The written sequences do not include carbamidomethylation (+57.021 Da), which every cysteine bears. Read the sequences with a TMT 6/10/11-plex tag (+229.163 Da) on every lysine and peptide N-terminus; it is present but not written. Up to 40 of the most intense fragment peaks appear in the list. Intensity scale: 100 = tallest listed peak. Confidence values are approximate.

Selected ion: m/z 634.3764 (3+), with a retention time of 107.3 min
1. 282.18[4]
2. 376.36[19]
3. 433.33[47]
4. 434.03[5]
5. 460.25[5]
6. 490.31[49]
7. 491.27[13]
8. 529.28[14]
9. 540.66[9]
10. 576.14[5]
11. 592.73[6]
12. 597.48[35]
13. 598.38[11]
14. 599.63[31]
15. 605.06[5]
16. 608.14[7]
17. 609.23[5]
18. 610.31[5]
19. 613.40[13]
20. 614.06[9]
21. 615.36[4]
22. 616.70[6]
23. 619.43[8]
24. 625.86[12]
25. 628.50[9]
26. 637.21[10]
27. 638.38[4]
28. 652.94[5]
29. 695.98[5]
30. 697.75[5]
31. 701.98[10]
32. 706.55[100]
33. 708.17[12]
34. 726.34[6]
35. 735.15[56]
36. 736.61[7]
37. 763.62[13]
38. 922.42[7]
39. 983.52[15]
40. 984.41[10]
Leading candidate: SLVPVEEPIAFGGK - 99%
Modified residues: only the fixed ones
Calculated mass: 1900.1075 Da
Intensity explained: 71%
Cleavages seen: 9 of 13
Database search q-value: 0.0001
Protein: Death-associated protein kinase 1 (Dapk1, Q80YE7)
Protein's organism: Mus musculus
Residues the ladder does not order: S1-L2, P4-E7
Peak assignments: 376.36 y1; 433.33 y2; 490.31 y3; 491.27 y3 13C; 529.28 b3; 540.66 b8++; 597.48 b9++; 619.43 y4-H2O; 628.50 prec-H2O+++; 637.21 y4; 706.55 b11++; 708.17 y5; 735.15 b12++; 736.61 y12++; 763.62 b13++; 983.52 b7; 984.41 b7 13C

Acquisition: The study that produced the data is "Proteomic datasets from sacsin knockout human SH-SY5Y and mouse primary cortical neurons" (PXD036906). Organism(s): Mus musculus. Cleavage enzyme: trypsin. Precursors were fragmented using CID. Fragments were measured at unit resolution, so match them within 0.5 m/z.